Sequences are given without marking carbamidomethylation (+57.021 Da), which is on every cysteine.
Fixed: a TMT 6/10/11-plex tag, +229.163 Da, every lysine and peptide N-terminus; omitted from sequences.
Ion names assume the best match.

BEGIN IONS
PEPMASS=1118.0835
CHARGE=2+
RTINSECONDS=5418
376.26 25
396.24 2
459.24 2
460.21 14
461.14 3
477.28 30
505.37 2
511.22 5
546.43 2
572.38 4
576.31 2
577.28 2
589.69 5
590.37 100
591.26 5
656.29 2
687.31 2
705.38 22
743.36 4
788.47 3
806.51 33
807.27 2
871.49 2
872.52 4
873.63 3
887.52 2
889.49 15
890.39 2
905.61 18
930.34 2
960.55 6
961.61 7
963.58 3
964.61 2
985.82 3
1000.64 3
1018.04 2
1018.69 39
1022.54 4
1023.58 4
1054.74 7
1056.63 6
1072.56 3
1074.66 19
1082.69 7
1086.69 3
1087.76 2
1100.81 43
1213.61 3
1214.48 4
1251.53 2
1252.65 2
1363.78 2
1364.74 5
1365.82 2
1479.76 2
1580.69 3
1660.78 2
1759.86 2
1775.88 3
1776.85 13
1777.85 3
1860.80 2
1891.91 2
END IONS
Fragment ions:
376.26 → y1 +K
505.37 → y2 +E
576.31 → y3 +A
1022.54 → y7
1364.74 → y10 +LNN(deam)
1775.88 → y14
460.21 → b2 +DD
656.29 → b4 +PV
871.49 → b6 +TN
1213.61 → b9 +LNN(deam)
1660.78 → y13-H2O
461.14 → b2 isotope
1365.82 → y10 isotope
Leading candidate: DDPVTNLNN(deam)AFEVAEK
Probability: 0.30
Also possible: DDPVTNLN(deam)NAFEVAEK 0.20; DDPVTN(deam)LNNAFEVAEK 0.15

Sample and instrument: Sample source (organism): Homo sapiens. The sample: material: bronchoalveolar lavage fluid supernatant; mixed groups: active TB pretreatment and end of treatment in one TMT set; extract: albumin and IgG depleted, C18 StageTip fractionated peptides; fraction: fraction 3. The proteins underwent trypsin digestion. Precursors were fragmented using CID; instrument: Orbitrap Fusion Lumos. Fragments were measured at unit resolution, so match them within 0.5 m/z.